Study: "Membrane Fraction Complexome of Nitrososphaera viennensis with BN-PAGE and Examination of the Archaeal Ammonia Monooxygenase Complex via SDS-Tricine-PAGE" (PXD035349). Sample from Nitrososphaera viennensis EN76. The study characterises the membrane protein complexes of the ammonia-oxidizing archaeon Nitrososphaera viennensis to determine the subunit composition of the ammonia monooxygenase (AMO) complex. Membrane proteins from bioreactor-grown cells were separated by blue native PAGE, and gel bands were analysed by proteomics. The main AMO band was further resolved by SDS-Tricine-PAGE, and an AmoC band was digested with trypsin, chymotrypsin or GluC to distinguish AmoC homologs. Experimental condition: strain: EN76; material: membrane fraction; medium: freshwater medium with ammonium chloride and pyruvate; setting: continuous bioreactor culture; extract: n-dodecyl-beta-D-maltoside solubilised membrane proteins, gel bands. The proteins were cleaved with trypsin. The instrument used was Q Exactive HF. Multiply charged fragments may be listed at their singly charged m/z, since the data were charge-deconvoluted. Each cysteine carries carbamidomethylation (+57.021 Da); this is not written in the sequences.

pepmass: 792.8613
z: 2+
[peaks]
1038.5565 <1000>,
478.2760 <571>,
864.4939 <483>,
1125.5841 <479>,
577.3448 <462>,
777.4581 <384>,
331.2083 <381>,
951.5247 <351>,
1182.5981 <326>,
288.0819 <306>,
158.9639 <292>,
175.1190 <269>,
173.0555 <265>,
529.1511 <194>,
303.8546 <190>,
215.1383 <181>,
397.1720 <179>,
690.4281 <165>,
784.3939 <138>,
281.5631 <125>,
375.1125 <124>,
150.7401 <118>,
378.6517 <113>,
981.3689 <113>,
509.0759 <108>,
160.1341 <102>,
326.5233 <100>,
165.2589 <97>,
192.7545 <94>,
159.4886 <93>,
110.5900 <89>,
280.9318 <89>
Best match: DGDDGSSSSSIVFGVR
Reliability: 99%
PTMs: none; Formula: C64H101N19O28; Calculated monoisotopic mass: 1583.7063 Da; Precursor mass error: +1.1 ppm; Intensity explained: 68%; Bonds covered: 12 of 15; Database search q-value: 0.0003; Protein match: histidine kinase (NVIE_026350, A0A060HK76); Protein's organism: Nitrososphaera viennensis; Measured neutral mass: 1583.708 Da
Matched peaks:
  1038.5565 y10
  478.2760 y4
  864.4939 y8
  1125.5841 y11
  577.3448 y5
  777.4581 y7
  331.2083 y3
  951.5247 y9
  288.0819 b3
  175.1190 y1
  173.0555 b2
  529.1511 b6-H2O
  690.4281 y6
  375.1125 DDGS internal